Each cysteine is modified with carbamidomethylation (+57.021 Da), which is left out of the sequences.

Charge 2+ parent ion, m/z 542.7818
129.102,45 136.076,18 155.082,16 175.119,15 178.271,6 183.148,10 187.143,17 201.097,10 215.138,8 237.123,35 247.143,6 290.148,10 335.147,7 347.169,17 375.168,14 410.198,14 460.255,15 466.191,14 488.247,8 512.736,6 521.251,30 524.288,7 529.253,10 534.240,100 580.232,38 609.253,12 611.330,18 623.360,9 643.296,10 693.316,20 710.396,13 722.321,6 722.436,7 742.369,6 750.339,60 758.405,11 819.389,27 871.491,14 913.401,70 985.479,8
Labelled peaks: 129.10 (a2); 175.12 (y1); 375.17 (b4); 611.33 (y5); 710.40 (y6); 985.48 (y9)
Rank 1: VGSMVADIHR, probability 65%; alternatively other, probability 35%
Neutral mass: 1083.549 Da

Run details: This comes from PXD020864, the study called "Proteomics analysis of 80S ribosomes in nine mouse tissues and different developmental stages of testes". The biological source of the sample is Mus musculus. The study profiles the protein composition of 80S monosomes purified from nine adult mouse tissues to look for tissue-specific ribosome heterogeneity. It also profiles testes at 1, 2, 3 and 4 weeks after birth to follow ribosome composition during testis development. The enzyme used for digestion was trypsin. Mass spectrometer Orbitrap Fusion Lumos, fragmentation HCD.